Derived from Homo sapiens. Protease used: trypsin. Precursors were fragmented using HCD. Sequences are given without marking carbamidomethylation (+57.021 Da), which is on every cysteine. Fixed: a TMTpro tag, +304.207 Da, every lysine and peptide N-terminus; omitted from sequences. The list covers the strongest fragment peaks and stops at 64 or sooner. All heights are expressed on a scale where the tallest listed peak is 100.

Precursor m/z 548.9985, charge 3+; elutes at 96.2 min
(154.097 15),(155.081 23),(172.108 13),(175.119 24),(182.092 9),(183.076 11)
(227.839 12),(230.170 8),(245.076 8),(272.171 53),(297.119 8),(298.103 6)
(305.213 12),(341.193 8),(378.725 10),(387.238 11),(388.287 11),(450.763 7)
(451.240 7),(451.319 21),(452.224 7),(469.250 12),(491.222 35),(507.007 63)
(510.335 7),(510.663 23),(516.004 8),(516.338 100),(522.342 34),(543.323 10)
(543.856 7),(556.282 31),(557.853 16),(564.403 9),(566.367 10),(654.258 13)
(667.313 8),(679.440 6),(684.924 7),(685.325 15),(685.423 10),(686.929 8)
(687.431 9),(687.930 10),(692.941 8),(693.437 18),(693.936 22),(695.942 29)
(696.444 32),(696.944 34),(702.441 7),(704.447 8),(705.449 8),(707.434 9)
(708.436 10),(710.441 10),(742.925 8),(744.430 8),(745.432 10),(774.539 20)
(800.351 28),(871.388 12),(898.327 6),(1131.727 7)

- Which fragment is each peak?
  305.213 (intact tag); 387.238 (b4-H3PO4++); 451.319 (y1); 516.338 (parent-H3PO4+++); 543.323 (parent-NH3+++); 564.403 (y2); 687.431 (b3-NH3); 704.447 (b3); 774.539 (y4)

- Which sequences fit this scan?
  SRRS[Phospho]PLLK, 95%

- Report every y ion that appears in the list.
  y1, y2 and y4.

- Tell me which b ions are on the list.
  b3.